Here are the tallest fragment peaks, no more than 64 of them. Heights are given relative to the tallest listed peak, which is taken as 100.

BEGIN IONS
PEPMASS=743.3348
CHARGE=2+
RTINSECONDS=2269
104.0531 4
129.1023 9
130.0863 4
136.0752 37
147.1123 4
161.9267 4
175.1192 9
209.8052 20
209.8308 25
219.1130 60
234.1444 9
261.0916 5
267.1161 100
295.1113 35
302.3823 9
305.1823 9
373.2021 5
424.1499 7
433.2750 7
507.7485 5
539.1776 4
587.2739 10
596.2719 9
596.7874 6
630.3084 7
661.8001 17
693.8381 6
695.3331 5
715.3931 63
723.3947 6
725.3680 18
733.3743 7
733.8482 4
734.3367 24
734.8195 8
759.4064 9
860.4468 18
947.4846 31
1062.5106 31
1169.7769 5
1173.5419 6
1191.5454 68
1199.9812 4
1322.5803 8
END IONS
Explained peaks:
147.1123,y1 +K
234.1444,y2 +S
305.1823,y3 +A
433.2750,y4 +K
759.4064,y6 +YY
860.4468,y7 +T
947.4846,y8 +S
1062.5106,y9 +D
1191.5454,y10 +E
596.2719,y10(2+)
1322.5803,y11 +M
661.8001,y11(2+)
295.1113,b2 +YM
424.1499,b3 +E
539.1776,b4 +D
129.1023,y1-H2O
130.0863,y1-NH3
1173.5419,y10-H2O
587.2739,y10-H2O(2+)
267.1161,a2
734.3367,precursor-H2O(2+)
734.8195,precursor-NH3(2+)
261.0916,internal ME
104.0531,imm. M
136.0752,imm. Y
Best hit: YMEDSTYYKASK (0.99)
Modified residues: none
Molecular formula: C66H96N14O23S
Calculated mass: 1484.6493 Da
Explained intensity: 64%
Backbone bonds with an ion: 10 of 11
Protein: Focal adhesion kinase 1 (PTK2, Q05397)
Location: 570-581
Order taken from the database: none

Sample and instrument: The analysed material came from Homo sapiens. The sample: material: cultured breast cancer cells. Peptides were generated by digestion with trypsin. The fragments were produced by HCD.